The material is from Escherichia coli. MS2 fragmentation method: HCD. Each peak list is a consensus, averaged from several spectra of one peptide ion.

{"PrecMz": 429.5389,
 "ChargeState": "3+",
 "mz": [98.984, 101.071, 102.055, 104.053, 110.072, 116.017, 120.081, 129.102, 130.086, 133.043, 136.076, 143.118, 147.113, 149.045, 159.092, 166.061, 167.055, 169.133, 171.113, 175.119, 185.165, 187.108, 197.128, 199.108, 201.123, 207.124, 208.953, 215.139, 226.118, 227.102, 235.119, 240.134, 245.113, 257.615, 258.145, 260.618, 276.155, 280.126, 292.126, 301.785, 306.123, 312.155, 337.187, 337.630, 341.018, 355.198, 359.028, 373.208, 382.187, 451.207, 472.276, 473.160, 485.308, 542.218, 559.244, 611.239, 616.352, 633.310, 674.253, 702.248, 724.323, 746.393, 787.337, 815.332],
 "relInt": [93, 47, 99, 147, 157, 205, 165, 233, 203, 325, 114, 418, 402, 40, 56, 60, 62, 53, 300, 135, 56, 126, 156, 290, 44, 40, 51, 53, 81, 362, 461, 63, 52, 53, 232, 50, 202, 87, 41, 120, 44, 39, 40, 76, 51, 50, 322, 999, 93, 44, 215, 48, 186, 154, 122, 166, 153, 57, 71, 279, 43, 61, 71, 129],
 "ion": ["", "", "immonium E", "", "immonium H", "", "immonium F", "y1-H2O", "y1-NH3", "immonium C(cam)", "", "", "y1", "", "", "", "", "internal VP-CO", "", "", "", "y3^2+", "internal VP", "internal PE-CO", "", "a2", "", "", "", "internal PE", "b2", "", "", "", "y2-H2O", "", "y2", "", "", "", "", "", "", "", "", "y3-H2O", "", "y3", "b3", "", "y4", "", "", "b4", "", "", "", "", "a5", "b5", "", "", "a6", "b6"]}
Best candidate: PHFC[+57.0215]C[+57.0215]LVPEK
Match confidence: 99%
Alternative assignments: none
Modified residues: carbamidomethylation on C4 and carbamidomethylation on C5
Formula: C57H87N15O15S2
Calculated monoisotopic mass: 1285.5947 Da
Explained intensity: 59%
Protein match: Pyridoxine 5'-phosphate synthase (pdxJ, P0A794)
Taxon: Escherichia coli